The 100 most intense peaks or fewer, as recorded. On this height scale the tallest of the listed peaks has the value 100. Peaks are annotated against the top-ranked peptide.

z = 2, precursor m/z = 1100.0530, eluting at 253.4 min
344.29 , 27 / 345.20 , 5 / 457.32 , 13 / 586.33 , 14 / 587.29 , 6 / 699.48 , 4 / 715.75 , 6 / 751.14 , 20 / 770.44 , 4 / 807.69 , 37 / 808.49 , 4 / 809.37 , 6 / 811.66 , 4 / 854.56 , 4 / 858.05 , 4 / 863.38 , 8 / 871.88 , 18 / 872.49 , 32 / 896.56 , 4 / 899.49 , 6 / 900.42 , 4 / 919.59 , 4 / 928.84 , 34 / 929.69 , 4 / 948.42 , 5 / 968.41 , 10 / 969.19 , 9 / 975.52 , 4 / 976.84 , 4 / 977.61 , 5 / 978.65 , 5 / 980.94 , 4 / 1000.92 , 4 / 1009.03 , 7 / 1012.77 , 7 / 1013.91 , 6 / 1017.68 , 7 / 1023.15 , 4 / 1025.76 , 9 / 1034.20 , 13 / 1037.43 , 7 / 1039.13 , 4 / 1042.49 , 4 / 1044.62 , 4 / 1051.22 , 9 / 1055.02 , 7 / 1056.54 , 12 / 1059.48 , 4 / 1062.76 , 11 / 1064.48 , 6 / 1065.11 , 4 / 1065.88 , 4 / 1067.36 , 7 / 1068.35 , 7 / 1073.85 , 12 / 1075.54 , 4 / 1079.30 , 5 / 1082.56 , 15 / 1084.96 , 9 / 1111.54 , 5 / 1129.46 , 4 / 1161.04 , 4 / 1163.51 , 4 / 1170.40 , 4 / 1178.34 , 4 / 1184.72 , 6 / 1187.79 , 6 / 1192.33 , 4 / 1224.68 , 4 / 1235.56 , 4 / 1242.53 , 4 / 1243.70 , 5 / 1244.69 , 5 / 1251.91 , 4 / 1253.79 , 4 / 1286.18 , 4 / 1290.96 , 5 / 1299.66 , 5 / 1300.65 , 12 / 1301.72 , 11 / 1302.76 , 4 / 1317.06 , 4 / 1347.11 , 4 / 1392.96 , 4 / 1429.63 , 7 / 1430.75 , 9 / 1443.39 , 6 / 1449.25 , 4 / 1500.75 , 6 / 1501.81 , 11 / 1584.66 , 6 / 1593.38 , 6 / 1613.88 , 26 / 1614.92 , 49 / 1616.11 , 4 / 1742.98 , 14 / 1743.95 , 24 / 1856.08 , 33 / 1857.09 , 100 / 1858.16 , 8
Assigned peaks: 344.29 is y_3, 457.32 is y_4, 586.33 is y_5, 587.29 is y_5+i, 699.48 is y_6, 770.44 is y_7, 854.56 is b_5, 899.49 is y_8, 900.42 is y_8+i, 1012.77 is y_9, 1013.91 is y_9+i, 1300.65 is b_9, 1301.72 is b_9+i, 1429.63 is b_10, 1500.75 is b_11, 1613.88 is b_12, 1742.98 is b_13, 1856.08 is b_14
Candidate: [+229.1629]-EYFGQFGEIEAIELPID - 0.90
Mods: a TMT 6/10/11-plex tag on the N-terminus
Formula: C100[13C]4H152N19[15N]O32
Calculated mass: 2198.0986 Da
Error: -3.3 ppm
Share of listed intensity explained: 22%
Backbone bonds with an ion: 8 of 16
Order not shown by the fragments: E1-Q5, F6-E8, P15-D17

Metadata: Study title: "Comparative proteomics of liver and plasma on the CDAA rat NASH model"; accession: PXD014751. Sample from Rattus norvegicus. Sample details: strain: Han Wistar (RjHan:WI); time: 12 weeks on diet; diet: CDAA and CSAA animals mixed in one TMT plex. Enzyme used for proteolysis: trypsin. MS2 spectra: CID, acquired on Orbitrap Fusion Lumos. Low-resolution MS/MS; allow 0.5 m/z on fragment masses.